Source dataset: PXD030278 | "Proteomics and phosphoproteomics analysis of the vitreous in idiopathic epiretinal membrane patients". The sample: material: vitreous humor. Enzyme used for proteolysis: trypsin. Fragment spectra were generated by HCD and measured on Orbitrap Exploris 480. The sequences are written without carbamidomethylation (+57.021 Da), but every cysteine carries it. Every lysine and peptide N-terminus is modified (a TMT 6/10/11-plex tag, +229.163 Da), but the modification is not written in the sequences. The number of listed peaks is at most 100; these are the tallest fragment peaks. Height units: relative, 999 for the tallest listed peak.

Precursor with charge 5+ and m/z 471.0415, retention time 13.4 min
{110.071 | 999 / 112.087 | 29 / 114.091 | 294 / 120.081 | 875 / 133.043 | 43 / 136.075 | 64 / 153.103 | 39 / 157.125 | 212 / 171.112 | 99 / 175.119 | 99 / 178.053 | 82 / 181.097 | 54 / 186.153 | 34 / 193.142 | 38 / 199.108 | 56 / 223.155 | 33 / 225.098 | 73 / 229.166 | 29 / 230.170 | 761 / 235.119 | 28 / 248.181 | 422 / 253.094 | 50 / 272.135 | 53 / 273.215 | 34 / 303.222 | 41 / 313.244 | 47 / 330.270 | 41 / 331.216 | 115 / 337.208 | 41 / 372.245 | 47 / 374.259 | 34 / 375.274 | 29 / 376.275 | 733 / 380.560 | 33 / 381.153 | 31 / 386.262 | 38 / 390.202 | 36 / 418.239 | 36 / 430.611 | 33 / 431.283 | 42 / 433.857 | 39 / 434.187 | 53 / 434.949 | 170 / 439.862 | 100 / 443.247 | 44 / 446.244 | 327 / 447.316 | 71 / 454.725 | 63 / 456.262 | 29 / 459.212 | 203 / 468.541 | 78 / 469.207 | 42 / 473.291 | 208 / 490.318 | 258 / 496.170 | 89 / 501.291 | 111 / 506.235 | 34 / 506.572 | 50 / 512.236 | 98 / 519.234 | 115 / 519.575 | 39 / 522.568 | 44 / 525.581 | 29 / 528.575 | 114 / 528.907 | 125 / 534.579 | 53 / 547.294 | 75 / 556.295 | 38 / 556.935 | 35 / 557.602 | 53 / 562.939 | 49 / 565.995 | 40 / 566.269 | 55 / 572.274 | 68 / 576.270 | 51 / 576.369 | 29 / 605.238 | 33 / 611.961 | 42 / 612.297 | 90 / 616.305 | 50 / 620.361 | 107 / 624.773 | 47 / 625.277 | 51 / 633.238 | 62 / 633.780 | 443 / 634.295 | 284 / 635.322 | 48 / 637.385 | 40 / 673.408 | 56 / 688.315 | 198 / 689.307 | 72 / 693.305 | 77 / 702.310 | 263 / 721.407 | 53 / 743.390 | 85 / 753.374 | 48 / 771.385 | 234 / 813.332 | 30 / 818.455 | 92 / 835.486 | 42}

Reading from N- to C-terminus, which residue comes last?
Leucine or isoleucine (L/I).

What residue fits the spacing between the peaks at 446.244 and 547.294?
A residue mass of 101.048, that of threonine (T), matches the observed gap of 101.050.

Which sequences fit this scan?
{"TDTSHHDQDHPTFNKI": "firm"}

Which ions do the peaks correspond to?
{"110.071": "H immonium", "114.091": "y1-H2O", "120.081": "F immonium", "230.170": "intact tag", "303.222": "a1", "331.216": "b1", "381.153": "internal HDQ", "446.244": "b2", "454.725": "b6^2+", "468.541": "b10^3+", "512.236": "b7^2+", "534.579": "b12^3+", "547.294": "b3", "576.270": "b8^2+", "616.305": "b4-H2O", "624.773": "b9-H2O^2+", "625.277": "b9-NH3^2+", "633.780": "b9^2+", "693.305": "b10-H2O^2+", "702.310": "b10^2+", "743.390": "a5", "753.374": "b5-H2O", "771.385": "b5"}